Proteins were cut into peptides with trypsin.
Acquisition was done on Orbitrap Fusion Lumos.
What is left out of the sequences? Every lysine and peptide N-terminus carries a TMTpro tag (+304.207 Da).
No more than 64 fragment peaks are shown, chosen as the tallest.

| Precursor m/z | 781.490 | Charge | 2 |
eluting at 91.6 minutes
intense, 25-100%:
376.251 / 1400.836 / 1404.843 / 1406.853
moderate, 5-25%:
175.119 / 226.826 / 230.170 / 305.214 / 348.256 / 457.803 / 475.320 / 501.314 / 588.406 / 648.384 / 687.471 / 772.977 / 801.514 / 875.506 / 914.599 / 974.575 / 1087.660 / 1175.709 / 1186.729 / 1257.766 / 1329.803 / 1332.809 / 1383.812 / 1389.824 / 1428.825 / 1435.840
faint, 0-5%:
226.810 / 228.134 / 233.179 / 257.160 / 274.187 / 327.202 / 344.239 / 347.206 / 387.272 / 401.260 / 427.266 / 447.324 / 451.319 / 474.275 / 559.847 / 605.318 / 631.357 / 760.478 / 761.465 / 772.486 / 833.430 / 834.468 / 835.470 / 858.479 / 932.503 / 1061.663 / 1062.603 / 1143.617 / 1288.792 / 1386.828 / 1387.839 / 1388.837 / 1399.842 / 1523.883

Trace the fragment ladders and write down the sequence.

The precursor at m/z 781.490 with charge 2+ has a neutral mass of 1560.965 Da.

y ladder, read from the C-terminal end, beginning with water plus a proton (19.018):
y1 175.119: +156.101 = R
y2 274.187: +99.068 = V
y3 387.272: +113.085 = L/I
y 501.314: +114.042 = a gap consistent with N, or G + G
y 648.384: +147.070 = F
y 761.465: +113.081 = L/I
y 875.506: +114.041 = N
y 974.575: +99.069 = V
y 1087.660: +113.085 = L/I
y 1186.729: +99.069 = V
What is left from the last y ion to MH+: 375.24 = A with the terminal +304.21

b ladder, read from the N-terminal end, beginning with a proton (1.007):
b1 376.251: +375.244 = A with the terminal +304.21
b2 475.320: +99.069 = V
b3 588.406: +113.086 = L/I
b4 687.471: +99.065 = V
b5 801.514: +114.043 = N
b6 914.599: +113.085 = L/I
b7 1061.663: +147.064 = F
b 1175.709: +114.046 = a gap consistent with N, or G + G
b 1288.792: +113.083 = L/I
Last b ion to MH+ minus water: 255.17 = a gap consistent with R + V

The steps fix AVLVNLF<gap 114.046>LVR, where a mass stands for residues that they leave open. Any L could be I.

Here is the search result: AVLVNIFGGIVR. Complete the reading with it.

GG weighs 114.043, for the gap of 114.046.
Calculated mass 1560.968 Da; observed 1560.965 Da.

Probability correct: 0.99
Assigned peaks: 175.119 y1 | 228.134 int. NI | 257.160 y2-NH3 | 274.187 y2 | 305.214 cleaved tag | 327.202 int. LVN | 348.256 a1 | 376.251 b1 | 387.272 y3 | 427.266 y4-NH3 | 447.324 a2 | 475.320 b2 | 501.314 y5 | 588.406 b3 | 631.357 y6-NH3 | 648.384 y6 | 687.471 b4 | 761.465 y7 | 772.486 prec-H2O++ | 772.977 prec-NH3++ | 801.514 b5 | 858.479 y8-NH3 | 875.506 y8 | 914.599 b6 | 974.575 y9 | 1061.663 b7 | 1087.660 y10 | 1175.709 b9 | 1186.729 y11 | 1288.792 b10